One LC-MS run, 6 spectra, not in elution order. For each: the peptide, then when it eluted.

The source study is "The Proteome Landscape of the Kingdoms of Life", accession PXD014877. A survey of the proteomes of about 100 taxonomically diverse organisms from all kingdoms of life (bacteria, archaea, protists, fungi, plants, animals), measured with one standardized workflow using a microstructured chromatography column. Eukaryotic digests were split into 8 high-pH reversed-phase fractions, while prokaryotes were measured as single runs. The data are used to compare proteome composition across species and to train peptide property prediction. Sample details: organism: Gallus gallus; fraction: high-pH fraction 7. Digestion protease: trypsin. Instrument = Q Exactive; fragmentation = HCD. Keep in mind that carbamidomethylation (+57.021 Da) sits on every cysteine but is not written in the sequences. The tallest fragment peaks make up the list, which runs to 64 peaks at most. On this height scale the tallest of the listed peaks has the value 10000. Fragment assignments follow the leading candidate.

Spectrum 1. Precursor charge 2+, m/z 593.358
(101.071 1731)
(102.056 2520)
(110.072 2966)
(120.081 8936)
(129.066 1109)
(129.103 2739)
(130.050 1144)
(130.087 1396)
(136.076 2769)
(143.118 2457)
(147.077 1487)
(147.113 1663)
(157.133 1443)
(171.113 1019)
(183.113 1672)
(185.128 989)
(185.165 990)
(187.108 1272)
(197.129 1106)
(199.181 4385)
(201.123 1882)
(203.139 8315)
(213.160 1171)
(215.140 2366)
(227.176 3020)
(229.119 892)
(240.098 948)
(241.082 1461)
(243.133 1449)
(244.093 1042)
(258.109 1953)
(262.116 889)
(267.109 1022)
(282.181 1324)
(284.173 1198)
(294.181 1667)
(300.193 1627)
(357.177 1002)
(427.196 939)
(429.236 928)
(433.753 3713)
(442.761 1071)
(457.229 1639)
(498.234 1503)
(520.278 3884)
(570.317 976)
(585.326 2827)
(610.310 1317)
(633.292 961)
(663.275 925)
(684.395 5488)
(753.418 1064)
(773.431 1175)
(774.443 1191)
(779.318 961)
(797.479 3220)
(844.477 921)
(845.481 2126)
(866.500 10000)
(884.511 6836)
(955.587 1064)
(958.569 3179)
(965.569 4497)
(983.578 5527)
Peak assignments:
mz,ion
866.500,b8-H2O
203.139,y2
884.511,b8
983.578,b9
684.395,b6
965.569,b9-H2O
433.753,b8-H2O++
797.479,b7
585.326,b5
102.056,imm. E
457.229,int(VDIE)
300.193,int(VLS)
282.181,int(VLS-H2O)
442.761,b8++
955.587,a9
185.128,y2-H2O
429.236,int(EVLS)
First choice: KVDIEVLSVLA [99%]
Eluted at 173.7 min

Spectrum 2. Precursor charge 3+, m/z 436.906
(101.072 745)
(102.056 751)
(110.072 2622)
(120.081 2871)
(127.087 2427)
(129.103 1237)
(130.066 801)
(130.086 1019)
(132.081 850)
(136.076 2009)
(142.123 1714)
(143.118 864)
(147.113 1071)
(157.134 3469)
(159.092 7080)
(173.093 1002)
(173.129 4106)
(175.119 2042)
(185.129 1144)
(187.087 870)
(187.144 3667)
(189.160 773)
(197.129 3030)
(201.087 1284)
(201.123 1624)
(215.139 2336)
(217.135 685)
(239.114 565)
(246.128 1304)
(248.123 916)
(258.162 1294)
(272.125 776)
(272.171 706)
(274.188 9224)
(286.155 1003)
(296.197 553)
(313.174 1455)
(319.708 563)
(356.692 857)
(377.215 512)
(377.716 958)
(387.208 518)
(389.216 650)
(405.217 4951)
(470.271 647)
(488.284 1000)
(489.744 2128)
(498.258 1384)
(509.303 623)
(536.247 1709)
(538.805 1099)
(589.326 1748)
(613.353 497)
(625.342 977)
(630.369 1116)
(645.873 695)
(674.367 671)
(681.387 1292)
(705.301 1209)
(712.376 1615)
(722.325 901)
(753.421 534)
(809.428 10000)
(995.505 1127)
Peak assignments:
mz,ion
809.428,y7
274.188,y2
159.092,imm. W
405.217,y7++
173.129,int(TV-CO)
187.144,a2
197.129,b2-H2O
110.072,imm. H
215.139,b2
489.744,y8-NH3++
175.119,y1
536.247,int(PSHVD)
201.123,int(TV)
712.376,y6
313.174,y5++
498.258,y8++
258.162,int(VW-CO)
995.505,y8
286.155,int(VW)
488.284,y4
625.342,y5
356.692,y6++
389.216,y3
470.271,y4-H2O
296.197,b3-H2O
First choice: ITVWPSHVDVR [99%]
Eluted at 104.7 min

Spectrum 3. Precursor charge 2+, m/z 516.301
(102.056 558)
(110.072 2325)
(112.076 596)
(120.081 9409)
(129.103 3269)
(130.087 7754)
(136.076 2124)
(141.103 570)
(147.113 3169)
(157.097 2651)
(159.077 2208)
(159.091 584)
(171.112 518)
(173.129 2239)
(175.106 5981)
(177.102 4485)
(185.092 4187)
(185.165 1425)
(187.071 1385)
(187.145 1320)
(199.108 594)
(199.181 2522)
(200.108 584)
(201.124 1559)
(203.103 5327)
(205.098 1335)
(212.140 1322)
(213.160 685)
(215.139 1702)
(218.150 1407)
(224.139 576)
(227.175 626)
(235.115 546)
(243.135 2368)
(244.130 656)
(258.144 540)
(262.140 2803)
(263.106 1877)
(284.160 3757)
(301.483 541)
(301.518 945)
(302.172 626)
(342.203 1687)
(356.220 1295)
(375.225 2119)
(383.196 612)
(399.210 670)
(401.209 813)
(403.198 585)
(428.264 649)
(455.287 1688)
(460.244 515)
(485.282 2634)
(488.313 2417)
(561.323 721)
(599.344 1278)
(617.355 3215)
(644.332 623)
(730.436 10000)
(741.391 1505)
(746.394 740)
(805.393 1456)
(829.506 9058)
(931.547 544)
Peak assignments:
mz,ion
730.436,y6
829.506,y7
130.087,y1-NH3
175.106,a2
203.103,b2
185.092,b2-H2O
284.160,b3-H2O
129.103,y1-H2O
617.355,y5
147.113,y1
262.140,y2
199.181,int(LL-CO)
488.313,y4
243.135,int(LE)
173.129,int(TV-CO)
375.225,y3
215.139,int(LE-CO)
455.287,int(VLEL)
342.203,int(VLE)
201.124,int(TV)
185.165,int(VL-CO)
356.220,int(LEL)
599.344,y5-H2O
213.160,int(VL)
244.130,y2-H2O
227.175,int(LL)
302.172,b3
102.056,imm. E
First choice: TTVLELLDK [99%]
Eluted at 142.9 min

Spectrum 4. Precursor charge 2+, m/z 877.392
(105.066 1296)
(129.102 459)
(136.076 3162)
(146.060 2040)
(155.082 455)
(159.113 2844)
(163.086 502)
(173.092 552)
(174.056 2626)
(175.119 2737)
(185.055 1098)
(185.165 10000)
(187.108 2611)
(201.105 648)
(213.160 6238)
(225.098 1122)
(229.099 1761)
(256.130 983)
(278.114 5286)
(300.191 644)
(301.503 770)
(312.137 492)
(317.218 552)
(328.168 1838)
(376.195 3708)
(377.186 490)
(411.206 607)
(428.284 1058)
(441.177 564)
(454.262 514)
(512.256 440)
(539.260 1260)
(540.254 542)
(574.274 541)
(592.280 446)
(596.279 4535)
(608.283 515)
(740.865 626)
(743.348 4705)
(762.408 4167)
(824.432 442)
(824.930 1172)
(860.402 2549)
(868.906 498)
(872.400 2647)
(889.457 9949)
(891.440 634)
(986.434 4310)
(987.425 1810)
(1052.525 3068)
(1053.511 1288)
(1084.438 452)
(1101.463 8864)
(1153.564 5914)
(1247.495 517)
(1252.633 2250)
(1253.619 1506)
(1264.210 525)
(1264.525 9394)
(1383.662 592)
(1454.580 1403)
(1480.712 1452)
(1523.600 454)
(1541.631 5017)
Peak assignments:
mz,ion
185.165,a2
1264.525,y10
1101.463,y9
213.160,b2
278.114,int(SW(kyn))
1541.631,y12
743.348,y6
596.279,y5
986.434,y8
376.195,y3
136.076,imm. Y
159.113,int(VS-CO)
175.119,y1
187.108,int(VS)
539.260,y4
300.191,b3
441.177,int(SW(kyn)Y)
1247.495,y10-NH3
1084.438,y9-NH3
First choice: LVSW(kyn)YDNEFGYSNR [90%]
Eluted at 115.8 min

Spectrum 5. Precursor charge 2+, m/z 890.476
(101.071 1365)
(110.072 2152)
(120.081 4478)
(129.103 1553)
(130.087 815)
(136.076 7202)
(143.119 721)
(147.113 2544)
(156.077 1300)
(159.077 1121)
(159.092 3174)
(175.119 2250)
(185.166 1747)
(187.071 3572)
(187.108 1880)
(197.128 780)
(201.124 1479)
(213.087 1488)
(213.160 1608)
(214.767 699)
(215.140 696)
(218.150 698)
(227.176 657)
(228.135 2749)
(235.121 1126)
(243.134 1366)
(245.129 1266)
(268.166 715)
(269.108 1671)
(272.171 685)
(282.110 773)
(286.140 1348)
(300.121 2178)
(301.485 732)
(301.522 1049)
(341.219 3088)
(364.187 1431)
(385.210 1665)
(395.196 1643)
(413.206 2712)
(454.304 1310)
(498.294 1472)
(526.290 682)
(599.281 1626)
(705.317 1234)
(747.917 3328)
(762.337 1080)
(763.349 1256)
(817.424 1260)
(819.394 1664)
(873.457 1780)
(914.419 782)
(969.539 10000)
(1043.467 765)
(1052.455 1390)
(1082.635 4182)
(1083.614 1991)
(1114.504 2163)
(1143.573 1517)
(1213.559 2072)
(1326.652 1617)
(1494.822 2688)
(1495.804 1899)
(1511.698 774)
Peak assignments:
mz,ion
341.219,b3
228.135,b2
147.113,y1
1114.504,y10
110.072,imm. H
1213.559,y11
1326.652,y12
129.103,y1-H2O
454.304,b4
817.424,b15++
130.087,y1-NH3
914.419,y8
1043.467,y9
First choice: LNIIIVAEGAIDCHNK [99%]
Eluted at 170.5 min

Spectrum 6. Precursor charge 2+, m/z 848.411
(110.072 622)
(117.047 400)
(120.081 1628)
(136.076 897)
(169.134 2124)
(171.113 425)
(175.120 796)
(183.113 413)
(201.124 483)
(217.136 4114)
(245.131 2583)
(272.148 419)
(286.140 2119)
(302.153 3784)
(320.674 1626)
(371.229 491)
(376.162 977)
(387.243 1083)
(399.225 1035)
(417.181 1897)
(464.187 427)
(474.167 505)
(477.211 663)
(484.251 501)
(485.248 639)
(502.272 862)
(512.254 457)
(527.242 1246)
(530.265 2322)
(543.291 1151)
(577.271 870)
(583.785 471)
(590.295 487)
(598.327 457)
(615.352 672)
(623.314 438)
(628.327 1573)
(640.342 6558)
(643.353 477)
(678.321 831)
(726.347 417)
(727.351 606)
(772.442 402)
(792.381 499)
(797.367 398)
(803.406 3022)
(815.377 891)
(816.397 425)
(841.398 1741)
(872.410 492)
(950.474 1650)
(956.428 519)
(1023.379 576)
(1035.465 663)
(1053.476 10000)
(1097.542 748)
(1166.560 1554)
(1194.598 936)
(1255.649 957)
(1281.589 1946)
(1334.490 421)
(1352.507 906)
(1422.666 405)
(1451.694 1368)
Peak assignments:
mz,ion
1053.476,y10
217.136,a2
302.153,b3
245.131,b2
530.265,b5
286.140,int(GLD)
1281.589,y12
417.181,int(MGLD)
841.398,y8
1166.560,y11
1451.694,y14
527.242,y10++
399.225,int(GLDL)
376.162,y3
136.076,imm. Y
577.271,int(PDGGHL)
502.272,a5
615.352,a6
1035.465,y10-H2O
477.211,y4
110.072,imm. H
727.351,y6
956.428,y9
590.295,y5
643.353,b6
583.785,y11++
512.254,b5-H2O
464.187,int(PDGGH)
171.113,int(GL)
726.347,y14++
First choice: IMGLDLPDGGHLTHGY [99%]
Eluted at 143.9 min